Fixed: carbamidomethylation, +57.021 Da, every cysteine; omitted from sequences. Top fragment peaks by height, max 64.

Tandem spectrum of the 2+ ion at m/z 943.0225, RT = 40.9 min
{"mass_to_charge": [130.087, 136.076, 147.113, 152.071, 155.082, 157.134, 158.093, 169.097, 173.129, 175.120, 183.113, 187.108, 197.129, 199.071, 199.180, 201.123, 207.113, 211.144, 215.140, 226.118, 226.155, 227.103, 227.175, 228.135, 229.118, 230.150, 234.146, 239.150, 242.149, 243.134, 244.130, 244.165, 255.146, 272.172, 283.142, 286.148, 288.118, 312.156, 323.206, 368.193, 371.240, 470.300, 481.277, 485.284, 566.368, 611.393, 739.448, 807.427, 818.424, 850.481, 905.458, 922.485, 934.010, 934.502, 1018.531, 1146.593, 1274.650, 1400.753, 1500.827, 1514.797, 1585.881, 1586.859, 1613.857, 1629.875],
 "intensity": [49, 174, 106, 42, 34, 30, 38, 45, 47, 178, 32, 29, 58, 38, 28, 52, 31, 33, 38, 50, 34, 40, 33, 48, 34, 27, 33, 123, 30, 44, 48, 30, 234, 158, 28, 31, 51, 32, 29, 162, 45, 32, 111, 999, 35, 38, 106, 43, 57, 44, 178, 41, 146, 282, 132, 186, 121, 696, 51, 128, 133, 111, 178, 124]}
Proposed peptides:
1. VRELLQQISAFDNVPR | 99%
PTMs: none
Molecular formula: C83H137N25O25
Calculated mass: 1884.0217 Da
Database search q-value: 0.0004
Matched peaks: 158.093 y(1)-NH3, 173.129 int(IS-CO), 175.120 y(1), 183.113 int(IS-H2O), 197.129 int(VP), 199.180 int(LL-CO), 201.123 int(IS), 215.140 int(EL-CO), 227.175 int(LL), 239.150 b(2)-NH3, 242.149 int(LQ), 243.134 int(EL), 255.146 y(2)-NH3, 272.172 y(2), 368.193 b(3)-NH3, 371.240 y(3), 481.277 b(4)-NH3, 485.284 y(4), 611.393 b(5), 739.448 b(6), 807.427 b(14)^2, 818.424 y(7), 850.481 b(7)-NH3, 905.458 y(8), 934.010 p-H2O^2, 934.502 p-NH3^2, 1018.531 y(9), 1146.593 y(10), 1274.650 y(11), 1400.753 b(12), 1500.827 y(13), 1514.797 b(13), 1585.881 a(14), 1613.857 b(14), 1629.875 y(14)

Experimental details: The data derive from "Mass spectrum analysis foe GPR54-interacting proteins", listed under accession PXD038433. Organism: Mus musculus. Recorded for this sample: strain: RAW264.7; material: macrophage cell line whole-cell lysate; time: 20 minutes; extract: anti-Gpr54 immunoprecipitation, on-bead tryptic digest. Protease: trypsin. For these measurements the instrument was Q Exactive and fragmentation was done by HCD.